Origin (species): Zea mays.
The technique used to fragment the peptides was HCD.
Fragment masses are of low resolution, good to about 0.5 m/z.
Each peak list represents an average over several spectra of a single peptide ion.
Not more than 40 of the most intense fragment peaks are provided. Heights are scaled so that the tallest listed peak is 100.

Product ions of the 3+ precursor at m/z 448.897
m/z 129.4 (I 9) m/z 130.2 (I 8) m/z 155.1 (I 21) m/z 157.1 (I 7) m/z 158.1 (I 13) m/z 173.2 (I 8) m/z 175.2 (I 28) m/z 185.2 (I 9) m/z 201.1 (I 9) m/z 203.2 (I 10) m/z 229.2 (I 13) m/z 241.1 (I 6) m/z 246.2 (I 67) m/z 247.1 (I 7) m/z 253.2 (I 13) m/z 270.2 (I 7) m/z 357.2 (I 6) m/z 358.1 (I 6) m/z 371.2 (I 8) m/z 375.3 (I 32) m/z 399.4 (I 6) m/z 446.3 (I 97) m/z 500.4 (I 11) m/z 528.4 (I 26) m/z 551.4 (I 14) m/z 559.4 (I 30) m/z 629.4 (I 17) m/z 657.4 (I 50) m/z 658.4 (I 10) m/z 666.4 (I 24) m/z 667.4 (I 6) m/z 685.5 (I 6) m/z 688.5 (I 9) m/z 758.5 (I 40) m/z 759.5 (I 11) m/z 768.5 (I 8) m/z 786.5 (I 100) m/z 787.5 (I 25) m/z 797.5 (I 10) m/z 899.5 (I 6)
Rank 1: IREEEEIAEAR, probability 0.99
PTMs: none
Calculated monoisotopic mass: 1343.6681 Da
Matched intensity: 72%
Cleavages seen: 9 of 10
Stretches of unproven order: I1-R2
Matched peaks:
786.5	b6
446.3	y4
246.2	y2
657.4	b5
375.3	y3
559.4	y5
175.2	y1
528.4	b4
787.5	b6 iso1
158.1	y1-NH3
229.2	y2-NH3
253.2	b2-NH3
500.4	a4
658.4	b5 iso1
688.5	y6
768.5	b6-H2O
371.2	a3
270.2	b2
157.1	y1-H2O
899.5	b7
399.4	b3
357.2	y3-H2O